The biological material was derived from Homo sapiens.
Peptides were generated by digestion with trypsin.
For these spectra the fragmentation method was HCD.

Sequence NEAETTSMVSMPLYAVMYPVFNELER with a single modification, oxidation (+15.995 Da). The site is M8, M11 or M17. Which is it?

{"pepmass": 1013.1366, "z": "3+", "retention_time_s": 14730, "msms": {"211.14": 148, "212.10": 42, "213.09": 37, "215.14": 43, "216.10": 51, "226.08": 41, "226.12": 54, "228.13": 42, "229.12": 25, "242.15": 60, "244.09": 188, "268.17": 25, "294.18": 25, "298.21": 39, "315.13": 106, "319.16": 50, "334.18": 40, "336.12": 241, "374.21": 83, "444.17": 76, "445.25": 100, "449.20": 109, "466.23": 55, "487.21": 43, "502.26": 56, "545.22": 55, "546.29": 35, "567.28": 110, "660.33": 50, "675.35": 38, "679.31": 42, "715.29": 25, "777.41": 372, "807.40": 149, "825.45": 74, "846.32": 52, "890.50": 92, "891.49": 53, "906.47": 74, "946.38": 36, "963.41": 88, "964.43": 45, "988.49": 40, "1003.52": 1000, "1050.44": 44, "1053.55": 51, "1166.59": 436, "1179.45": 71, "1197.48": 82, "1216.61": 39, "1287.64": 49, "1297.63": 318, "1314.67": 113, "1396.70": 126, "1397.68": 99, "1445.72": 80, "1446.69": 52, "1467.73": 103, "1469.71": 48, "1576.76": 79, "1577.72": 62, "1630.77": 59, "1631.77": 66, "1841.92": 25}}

The site turns out to be M11: NEAETTSMVSM(+15.99)PLYAVMYPVFNELER. M11 accounts for b9 at 963.41 and b10 at 1050.44, which M8 cannot do. Looking at b11 at 1197.48, y11 at 1396.70 and y12 at 1467.73, the match is with M11, not with M17.

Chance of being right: 99%
Interpreted peaks: 211.14 (PL internal), 216.10 (a2), 226.08 (b2-H2O), 244.09 (b2), 315.13 (b3), 334.18 (YAV internal), 374.21 (PLY internal), 444.17 (b4), 445.25 (PLYA internal), 502.26 (y8²⁺), 545.22 (b5), 546.29 (y4), 660.33 (y5), 715.29 (b7-H2O), 807.40 (y6), 846.32 (b8-H2O), 906.47 (y7), 946.38 (b9-NH3), 963.41 (b9), 1003.52 (y8), 1050.44 (b10), 1166.59 (y9), 1179.45 (b11-H2O), 1197.48 (b11), 1297.63 (y10), 1396.70 (y11), 1467.73 (y12), 1577.72 (b15-CH4SO)